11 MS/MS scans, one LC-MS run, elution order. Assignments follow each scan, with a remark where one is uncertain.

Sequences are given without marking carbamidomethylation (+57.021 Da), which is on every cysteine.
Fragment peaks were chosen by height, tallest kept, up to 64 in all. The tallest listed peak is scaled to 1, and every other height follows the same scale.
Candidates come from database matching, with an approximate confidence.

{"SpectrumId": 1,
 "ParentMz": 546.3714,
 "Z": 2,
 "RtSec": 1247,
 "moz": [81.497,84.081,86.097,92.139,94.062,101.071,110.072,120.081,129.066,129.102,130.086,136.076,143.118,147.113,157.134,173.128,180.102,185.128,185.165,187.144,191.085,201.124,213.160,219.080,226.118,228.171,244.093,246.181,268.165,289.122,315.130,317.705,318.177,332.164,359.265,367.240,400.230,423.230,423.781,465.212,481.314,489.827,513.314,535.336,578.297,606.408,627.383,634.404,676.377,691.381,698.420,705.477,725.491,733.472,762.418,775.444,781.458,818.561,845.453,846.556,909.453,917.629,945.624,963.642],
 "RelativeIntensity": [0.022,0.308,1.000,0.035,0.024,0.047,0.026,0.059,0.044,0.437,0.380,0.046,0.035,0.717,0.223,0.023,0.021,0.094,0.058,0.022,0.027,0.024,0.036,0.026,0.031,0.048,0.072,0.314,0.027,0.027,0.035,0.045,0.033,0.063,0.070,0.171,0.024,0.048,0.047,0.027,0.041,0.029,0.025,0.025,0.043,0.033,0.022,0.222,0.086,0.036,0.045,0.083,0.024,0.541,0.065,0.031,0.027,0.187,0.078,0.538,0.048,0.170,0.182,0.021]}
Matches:
1. IPRPAVVLVK | 99%
Elemental formula: C52H94N14O11
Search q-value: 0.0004
Species: Acetivibrio thermocellus
Identified fragments: y1+ at 147.113, y2+ at 246.181, y3+ at 359.265, y7+ at 725.491, y9++ at 489.827, b5+ at 535.336, b6+ at 634.404, b6++ at 317.705, b7+ at 733.472, b8+ at 846.556, b8++ at 423.781, b9+ at 945.624, y1-H2O+ at 129.102, y1-NH3+ at 130.086, y2-H2O+ at 228.171, y9-NH3++ at 481.314, a6+ at 606.408, a7+ at 705.477, a8+ at 818.561, a9+ at 917.629, internal VL-CO at 185.165, internal VL at 213.160, internal PAV at 268.165, immonium K-NH3 at 84.081, immonium L/I at 86.097

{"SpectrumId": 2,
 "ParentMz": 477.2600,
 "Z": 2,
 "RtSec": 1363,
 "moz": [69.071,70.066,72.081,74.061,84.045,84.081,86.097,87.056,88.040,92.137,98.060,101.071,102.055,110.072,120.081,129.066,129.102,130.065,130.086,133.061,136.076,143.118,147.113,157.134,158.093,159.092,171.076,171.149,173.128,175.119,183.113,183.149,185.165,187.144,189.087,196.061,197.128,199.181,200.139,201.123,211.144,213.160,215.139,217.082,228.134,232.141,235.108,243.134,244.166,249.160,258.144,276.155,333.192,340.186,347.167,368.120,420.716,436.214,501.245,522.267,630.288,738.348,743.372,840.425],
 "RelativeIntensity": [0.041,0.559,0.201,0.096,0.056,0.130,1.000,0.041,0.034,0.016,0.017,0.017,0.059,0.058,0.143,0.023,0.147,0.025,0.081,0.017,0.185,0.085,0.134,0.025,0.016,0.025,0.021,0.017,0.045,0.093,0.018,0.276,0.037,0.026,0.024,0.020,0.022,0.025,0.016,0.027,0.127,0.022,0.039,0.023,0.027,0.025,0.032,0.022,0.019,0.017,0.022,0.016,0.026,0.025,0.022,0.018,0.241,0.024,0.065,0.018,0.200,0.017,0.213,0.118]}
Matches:
1. IPLEYYR | 80%
Identified fragments: y1+ at 175.119, y3+ at 501.245, y4+ at 630.288, y5+ at 743.372, y6+ at 840.425, y6++ at 420.716, b2+ at 211.144, y1-NH3+ at 158.093, a2+ at 183.149, internal LE-CO at 215.139, internal LE at 243.134, internal PLE at 340.186, immonium P at 70.066, immonium E-H2O at 84.045, immonium L/I at 86.097, immonium E at 102.055, immonium Y at 136.076

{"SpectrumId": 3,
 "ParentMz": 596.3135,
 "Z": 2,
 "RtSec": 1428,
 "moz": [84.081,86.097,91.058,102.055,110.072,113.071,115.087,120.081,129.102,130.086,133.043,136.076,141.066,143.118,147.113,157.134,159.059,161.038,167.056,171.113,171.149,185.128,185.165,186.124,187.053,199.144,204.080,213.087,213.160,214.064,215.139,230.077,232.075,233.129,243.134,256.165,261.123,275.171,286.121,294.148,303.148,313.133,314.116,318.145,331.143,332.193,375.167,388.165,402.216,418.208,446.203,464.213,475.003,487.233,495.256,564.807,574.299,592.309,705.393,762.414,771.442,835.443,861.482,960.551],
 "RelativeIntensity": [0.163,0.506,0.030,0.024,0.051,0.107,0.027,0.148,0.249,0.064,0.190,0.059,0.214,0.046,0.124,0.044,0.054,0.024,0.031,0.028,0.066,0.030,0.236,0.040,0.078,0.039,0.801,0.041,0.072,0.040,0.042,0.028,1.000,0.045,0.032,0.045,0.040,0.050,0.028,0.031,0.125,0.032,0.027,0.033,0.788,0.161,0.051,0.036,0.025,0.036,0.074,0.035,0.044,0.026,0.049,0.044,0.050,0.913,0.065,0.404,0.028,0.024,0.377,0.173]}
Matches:
1. CAVVGIPYGGAK | 99%
Elemental formula: C53H86N14O15S
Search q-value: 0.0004
Species: Tepidanaerobacter acetatoxydans
Identified fragments: y1+ at 147.113, y3+ at 275.171, y4+ at 332.193, y5+ at 495.256, y6+ at 592.309, y7+ at 705.393, y8+ at 762.414, y9+ at 861.482, y10+ at 960.551, b2+ at 232.075, b3+ at 331.143, b5+ at 487.233, y1-H2O+ at 129.102, y1-NH3+ at 130.086, b2-H2O+ at 214.064, b3-H2O+ at 313.133, a1+ at 133.043, a2+ at 204.080, a3+ at 303.148, internal AV-CO at 143.118, internal AV at 171.113, internal VV-CO at 171.149, internal VV at 199.144, internal PY-CO at 233.129, internal VVG at 256.165, internal PY at 261.123, internal PYG at 318.145, internal PYGG at 375.167, internal PYGGA at 446.203, immonium K-NH3 at 84.081, immonium L/I at 86.097, immonium Y at 136.076

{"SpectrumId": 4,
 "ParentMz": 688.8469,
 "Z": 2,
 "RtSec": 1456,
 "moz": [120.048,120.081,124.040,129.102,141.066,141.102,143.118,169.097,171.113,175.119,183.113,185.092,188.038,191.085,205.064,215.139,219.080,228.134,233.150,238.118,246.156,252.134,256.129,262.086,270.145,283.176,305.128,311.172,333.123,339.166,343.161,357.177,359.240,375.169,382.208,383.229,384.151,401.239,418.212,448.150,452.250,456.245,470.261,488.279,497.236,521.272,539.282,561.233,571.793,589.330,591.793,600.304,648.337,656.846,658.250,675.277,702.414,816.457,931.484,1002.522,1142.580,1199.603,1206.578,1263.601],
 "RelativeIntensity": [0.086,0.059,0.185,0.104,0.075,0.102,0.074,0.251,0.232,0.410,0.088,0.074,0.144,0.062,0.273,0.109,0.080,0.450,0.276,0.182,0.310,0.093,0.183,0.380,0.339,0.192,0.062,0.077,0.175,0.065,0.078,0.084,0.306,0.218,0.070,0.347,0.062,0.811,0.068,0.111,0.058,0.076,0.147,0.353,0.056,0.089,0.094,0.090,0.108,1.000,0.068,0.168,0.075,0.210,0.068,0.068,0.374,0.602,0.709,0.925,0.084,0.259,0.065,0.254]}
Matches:
1. IGGM(+15.99)ADNITELAR | 99%
Elemental formula: C56H97N17O21S
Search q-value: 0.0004
Species: Methanothermobacter thermautotrophicus
Identified fragments: y1+ at 175.119, y2+ at 246.156, y3+ at 359.240, y4+ at 488.279, y5+ at 589.330, y6+ at 702.414, y7+ at 816.457, y8+ at 931.484, y9+ at 1002.522, y11+ at 1206.578, y12+ at 1263.601, b2+ at 171.113, b3+ at 228.134, b4+ at 375.169, b6+ at 561.233, b7+ at 675.277, y11-CH4SO+ at 1142.580, y12-CH4SO+ at 1199.603, b4-CH4SO+ at 311.172, b5-CH4SO+ at 382.208, b6-CH4SO+ at 497.236, b7-NH3+ at 658.250, a2+ at 143.118, parent-CH4SO++ at 656.846, internal M(+15.99)A-CO at 191.085, internal GM(+15.99) at 205.064, internal IT at 215.139, internal M(+15.99)A at 219.080, internal GGM(+15.99) at 262.086, internal GGM(+15.99)A at 333.123, internal DNI at 343.161, internal M(+15.99)ADN at 448.150

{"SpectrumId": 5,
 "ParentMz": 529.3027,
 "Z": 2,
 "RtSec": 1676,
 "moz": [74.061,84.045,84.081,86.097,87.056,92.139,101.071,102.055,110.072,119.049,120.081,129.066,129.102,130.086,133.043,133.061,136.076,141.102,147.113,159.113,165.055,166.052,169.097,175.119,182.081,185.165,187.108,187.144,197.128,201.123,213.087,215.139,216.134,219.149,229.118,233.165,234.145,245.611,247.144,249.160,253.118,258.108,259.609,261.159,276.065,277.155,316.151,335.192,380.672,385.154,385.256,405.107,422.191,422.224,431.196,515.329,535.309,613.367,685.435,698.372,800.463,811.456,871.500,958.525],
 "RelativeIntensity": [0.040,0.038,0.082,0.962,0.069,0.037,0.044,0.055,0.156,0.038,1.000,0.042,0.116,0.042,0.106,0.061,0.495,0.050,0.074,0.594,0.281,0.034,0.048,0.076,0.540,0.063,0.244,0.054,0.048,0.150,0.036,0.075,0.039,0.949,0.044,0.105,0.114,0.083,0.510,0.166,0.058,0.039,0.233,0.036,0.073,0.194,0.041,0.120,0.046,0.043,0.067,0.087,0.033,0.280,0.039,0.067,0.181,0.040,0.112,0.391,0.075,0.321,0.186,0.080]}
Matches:
1. VFIYISTSK | 99%
Elemental formula: C51H80N10O14
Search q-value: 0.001
Species: Thermoclostridium stercorarium
Identified fragments: y1+ at 147.113, y2+ at 234.145, y3+ at 335.192, y4+ at 422.224, y5+ at 535.309, y6+ at 698.372, y7+ at 811.456, y8+ at 958.525, b2+ at 247.144, y1-H2O+ at 129.102, y1-NH3+ at 130.086, y2-H2O+ at 216.134, a2+ at 219.149, internal IS at 201.123, internal FI-CO at 233.165, internal IY-CO at 249.160, internal FI at 261.159, internal IY at 277.155, immonium T at 74.061, immonium K-NH3 at 84.081, immonium L/I at 86.097, immonium F at 120.081, immonium Y at 136.076

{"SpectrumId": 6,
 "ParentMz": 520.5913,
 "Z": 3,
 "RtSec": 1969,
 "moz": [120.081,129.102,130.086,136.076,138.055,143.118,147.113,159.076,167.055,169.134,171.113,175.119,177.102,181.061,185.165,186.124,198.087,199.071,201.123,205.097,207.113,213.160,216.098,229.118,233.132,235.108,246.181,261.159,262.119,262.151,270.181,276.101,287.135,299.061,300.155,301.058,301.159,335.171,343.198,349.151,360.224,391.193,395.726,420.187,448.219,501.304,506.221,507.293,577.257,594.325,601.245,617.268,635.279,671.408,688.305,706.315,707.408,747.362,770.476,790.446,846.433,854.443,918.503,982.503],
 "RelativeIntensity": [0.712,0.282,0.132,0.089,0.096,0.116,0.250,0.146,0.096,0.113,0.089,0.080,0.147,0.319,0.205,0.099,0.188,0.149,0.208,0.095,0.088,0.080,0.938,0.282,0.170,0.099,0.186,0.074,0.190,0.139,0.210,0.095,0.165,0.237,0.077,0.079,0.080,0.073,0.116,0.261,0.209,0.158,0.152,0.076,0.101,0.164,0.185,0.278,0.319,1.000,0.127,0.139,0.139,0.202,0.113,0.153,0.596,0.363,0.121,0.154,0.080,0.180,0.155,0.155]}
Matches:
1. SQASGFGAM(+15.99)ISFNVK | 99%
Elemental formula: C68H106N18O22S
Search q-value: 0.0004
Species: Acetivibrio thermocellus
Identified fragments: y1+ at 147.113, y2+ at 246.181, y3+ at 360.224, y4+ at 507.293, y5+ at 594.325, y6+ at 707.408, y7+ at 854.443, y9+ at 982.503, b2+ at 216.098, b3+ at 287.135, b7+ at 635.279, b8+ at 706.315, y1-H2O+ at 129.102, y1-NH3+ at 130.086, y3-NH3+ at 343.198, y7-CH4SO+ at 790.446, y9-CH4SO+ at 918.503, b2-H2O+ at 198.087, b2-NH3+ at 199.071, b7-H2O+ at 617.268, b8-H2O+ at 688.305, internal AS at 159.076, internal GF-CO at 177.102, internal IS at 201.123, internal GF at 205.097, internal SF-CO at 207.113, internal SF at 235.108, internal FN at 262.119, internal GAM(+15.99) at 276.101, internal SFN at 349.151, internal SFNV at 448.219, immonium F at 120.081

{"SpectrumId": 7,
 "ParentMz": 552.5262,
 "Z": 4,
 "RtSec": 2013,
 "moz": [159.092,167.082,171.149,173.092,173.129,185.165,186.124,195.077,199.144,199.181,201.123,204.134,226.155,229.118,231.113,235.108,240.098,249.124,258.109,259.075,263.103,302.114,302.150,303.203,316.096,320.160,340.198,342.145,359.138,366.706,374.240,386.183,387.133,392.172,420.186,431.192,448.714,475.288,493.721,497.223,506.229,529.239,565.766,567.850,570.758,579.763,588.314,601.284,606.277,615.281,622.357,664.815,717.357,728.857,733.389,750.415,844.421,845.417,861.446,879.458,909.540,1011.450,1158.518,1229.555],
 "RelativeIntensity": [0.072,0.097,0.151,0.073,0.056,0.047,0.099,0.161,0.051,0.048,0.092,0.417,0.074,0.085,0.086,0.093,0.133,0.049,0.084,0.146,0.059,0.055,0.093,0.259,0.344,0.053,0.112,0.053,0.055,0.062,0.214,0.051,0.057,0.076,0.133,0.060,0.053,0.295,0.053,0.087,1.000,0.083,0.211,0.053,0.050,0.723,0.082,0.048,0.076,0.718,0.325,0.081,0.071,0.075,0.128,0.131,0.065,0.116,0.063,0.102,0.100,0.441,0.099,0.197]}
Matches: none found

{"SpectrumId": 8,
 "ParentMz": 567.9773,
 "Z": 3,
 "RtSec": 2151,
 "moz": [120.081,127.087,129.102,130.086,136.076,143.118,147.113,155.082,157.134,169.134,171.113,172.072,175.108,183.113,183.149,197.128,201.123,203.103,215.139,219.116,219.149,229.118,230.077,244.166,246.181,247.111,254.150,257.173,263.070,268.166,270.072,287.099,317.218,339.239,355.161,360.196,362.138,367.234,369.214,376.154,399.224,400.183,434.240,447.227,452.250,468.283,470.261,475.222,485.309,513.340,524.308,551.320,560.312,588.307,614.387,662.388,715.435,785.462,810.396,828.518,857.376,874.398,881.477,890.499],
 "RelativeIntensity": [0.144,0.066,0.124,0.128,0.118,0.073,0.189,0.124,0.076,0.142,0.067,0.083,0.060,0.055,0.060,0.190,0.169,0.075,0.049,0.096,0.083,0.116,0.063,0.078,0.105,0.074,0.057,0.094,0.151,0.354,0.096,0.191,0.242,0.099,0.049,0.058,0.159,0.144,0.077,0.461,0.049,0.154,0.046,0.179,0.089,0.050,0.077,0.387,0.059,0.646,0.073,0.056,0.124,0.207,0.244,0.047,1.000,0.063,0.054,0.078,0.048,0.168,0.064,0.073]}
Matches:
1. LDM(+15.99)VLGNDITTPVAVK | 99%
Elemental formula: C74H128N18O25S
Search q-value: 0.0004
Species: Acetivibrio thermocellus
Identified fragments: y1+ at 147.113, y2+ at 246.181, y3+ at 317.218, y5+ at 513.340, y5++ at 257.173, y6+ at 614.387, y7+ at 715.435, y8+ at 828.518, b2+ at 229.118, b3+ at 376.154, b4+ at 475.222, b5+ at 588.307, b8+ at 874.398, y1-H2O+ at 129.102, y1-NH3+ at 130.086, b5-CH4SO+ at 524.308, b8-CH4SO+ at 810.396, b8-NH3+ at 857.376, a2+ at 201.123, a4+ at 447.227, a5+ at 560.312, internal LG-CO at 143.118, internal PV-CO at 169.134, internal LG at 171.113, internal GN at 172.072, internal TT-CO at 175.108, internal PV at 197.128, internal TT at 203.103, internal IT at 215.139, internal M(+15.99)V-CO at 219.116, internal ND at 230.077, internal M(+15.99)V at 247.111, internal DM(+15.99) at 263.070, internal PVA at 268.166, internal GND at 287.099, internal M(+15.99)VL at 360.196, internal DM(+15.99)V at 362.138, internal PVAV at 367.234, internal TPVA at 369.214, internal TTPV at 399.224, internal LGND at 400.183

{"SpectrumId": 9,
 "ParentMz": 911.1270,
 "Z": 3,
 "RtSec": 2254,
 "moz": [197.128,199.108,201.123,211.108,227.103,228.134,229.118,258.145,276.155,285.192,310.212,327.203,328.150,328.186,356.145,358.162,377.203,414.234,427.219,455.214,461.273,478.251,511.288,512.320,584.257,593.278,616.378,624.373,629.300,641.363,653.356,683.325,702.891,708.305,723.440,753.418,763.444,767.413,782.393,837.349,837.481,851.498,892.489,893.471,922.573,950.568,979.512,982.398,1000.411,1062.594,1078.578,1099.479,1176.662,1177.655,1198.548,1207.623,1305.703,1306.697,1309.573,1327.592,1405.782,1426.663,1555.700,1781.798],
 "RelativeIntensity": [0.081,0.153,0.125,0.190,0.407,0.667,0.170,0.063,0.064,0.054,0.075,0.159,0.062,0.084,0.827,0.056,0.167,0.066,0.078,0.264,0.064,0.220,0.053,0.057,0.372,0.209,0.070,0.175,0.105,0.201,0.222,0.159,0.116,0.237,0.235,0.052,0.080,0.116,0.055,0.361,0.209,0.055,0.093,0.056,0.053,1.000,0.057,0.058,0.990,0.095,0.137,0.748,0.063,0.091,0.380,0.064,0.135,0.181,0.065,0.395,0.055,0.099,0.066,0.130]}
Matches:
1. VQVGKEPVLPEEVEVVYEDDTTEK | 99%
Elemental formula: C120H191N27O45
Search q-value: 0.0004
Species: Acetivibrio thermocellus
Identified fragments: y2+ at 276.155, y3+ at 377.203, y4+ at 478.251, y5+ at 593.278, y6+ at 708.305, y7+ at 837.349, y8+ at 1000.411, y9+ at 1099.479, y10+ at 1198.548, y11+ at 1327.592, y12+ at 1426.663, y13+ at 1555.700, y15+ at 1781.798, b2+ at 228.134, b3+ at 327.203, b5+ at 512.320, b6+ at 641.363, b8+ at 837.481, b9+ at 950.568, b11+ at 1176.662, b12+ at 1305.703, b12++ at 653.356, b13++ at 702.891, b14++ at 767.413, y2-H2O+ at 258.145, y8-H2O+ at 982.398, y11-H2O+ at 1309.573, b2-NH3+ at 211.108, a9+ at 922.573, internal PV at 197.128, internal EP-CO at 199.108, internal EV-CO at 201.123, internal EP at 227.103, internal EV at 229.118, internal VGK at 285.192, internal PVL at 310.212, internal VEV at 328.186, internal PEE at 356.145, internal EEV at 358.162, internal VGKE at 414.234, internal PEEV at 455.214, internal PEEVE at 584.257, internal PEEVEV at 683.325, b11+ 13C at 1177.655, b12+ 13C at 1306.697

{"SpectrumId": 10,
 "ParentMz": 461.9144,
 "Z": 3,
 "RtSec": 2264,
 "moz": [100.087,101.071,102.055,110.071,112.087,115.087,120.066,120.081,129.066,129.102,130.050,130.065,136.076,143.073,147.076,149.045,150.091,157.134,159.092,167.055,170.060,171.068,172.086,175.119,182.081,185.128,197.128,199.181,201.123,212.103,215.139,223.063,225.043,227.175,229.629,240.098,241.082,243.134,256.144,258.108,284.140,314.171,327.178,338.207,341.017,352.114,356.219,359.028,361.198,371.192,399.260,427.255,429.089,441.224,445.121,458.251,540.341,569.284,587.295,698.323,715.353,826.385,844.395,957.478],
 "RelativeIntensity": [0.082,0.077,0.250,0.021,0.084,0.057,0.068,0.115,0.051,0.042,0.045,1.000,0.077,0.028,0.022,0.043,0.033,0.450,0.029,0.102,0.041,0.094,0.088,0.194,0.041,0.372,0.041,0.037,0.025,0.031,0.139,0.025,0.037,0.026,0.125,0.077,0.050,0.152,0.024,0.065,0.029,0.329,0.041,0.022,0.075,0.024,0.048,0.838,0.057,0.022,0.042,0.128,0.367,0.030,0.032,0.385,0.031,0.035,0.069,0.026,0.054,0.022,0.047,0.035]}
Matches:
1. ALEIIEQEPWR | 99%
Elemental formula: C63H98N16O19
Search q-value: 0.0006
Species: Thermoclostridium stercorarium
Identified fragments: y1+ at 175.119, y2+ at 361.198, y3+ at 458.251, y3++ at 229.629, y4+ at 587.295, y5+ at 715.353, y6+ at 844.395, y7+ at 957.478, b2+ at 185.128, b3+ at 314.171, b4+ at 427.255, b5+ at 540.341, y3-NH3+ at 441.224, y4-H2O+ at 569.284, y5-NH3+ at 698.323, y6-H2O+ at 826.385, a2+ at 157.134, a4+ at 399.260, internal LEI-H2O at 338.207, internal LEI at 356.219, internal IEQ at 371.192, immonium Q at 101.071, immonium E at 102.055, immonium R-NH3 at 112.087, immonium W at 159.092

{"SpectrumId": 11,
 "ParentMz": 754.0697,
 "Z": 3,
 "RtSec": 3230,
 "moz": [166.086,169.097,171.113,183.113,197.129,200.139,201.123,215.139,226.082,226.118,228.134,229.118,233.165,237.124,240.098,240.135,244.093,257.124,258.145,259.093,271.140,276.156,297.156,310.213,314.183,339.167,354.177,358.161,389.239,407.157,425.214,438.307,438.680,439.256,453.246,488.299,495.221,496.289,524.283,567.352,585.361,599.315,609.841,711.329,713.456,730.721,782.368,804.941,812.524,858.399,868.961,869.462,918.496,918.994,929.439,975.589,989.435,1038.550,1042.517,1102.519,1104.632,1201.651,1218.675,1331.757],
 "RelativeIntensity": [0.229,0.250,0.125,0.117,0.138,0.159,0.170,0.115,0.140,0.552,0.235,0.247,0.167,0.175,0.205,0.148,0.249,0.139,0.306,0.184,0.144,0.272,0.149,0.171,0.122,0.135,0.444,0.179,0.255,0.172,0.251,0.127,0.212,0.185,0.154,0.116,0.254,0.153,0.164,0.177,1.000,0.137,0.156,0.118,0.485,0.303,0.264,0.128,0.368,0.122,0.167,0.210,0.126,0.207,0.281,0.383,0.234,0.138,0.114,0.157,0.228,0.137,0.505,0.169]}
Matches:
1. APQQVEEFINEYVKPVLEK | 99%
Elemental formula: C104H162N24O32
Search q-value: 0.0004
Species: Acetivibrio thermocellus
Identified fragments: y2+ at 276.156, y3+ at 389.239, y5+ at 585.361, y6+ at 713.456, y7+ at 812.524, y8+ at 975.589, y9+ at 1104.632, y10+ at 1218.675, y10++ at 609.841, y11+ at 1331.757, y14++ at 868.961, y15++ at 918.496, b2+ at 169.097, b3+ at 297.156, b4+ at 425.214, b5+ at 524.283, b7+ at 782.368, b8+ at 929.439, b9+ at 1042.517, y2-H2O+ at 258.145, y5-H2O+ at 567.352, y10-NH3+ at 1201.651, a5+ at 496.289, internal PV at 197.129, internal QV-CO at 200.139, internal VE-CO at 201.123, internal NE-H2O at 226.082, internal PQ at 226.118, internal QV at 228.134, internal VE at 229.118, internal NE at 244.093, internal QQ at 257.124, internal EE at 259.093, internal PVL at 310.213, internal PQQ at 354.177, internal VEE at 358.161, internal NEY at 407.157, internal KPVL at 438.307, internal PVLE at 439.256, internal PQQV at 453.246, internal PQQVEE at 711.329, y14++ 13C at 869.462, y15++ 13C at 918.994

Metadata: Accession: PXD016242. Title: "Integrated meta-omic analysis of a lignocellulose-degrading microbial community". Experimental condition: organism: SEM1b microbial consortium (Ruminiclostridium thermocellum, Coprothermobacter proteolyticus, Methanothermobacter thermautotrophicus and others); material: cells from culture; medium: spruce cellulose medium; time: 38 h. The digesting enzyme was trypsin. Tandem mass spectra were obtained on Q Exactive by means of HCD fragmentation.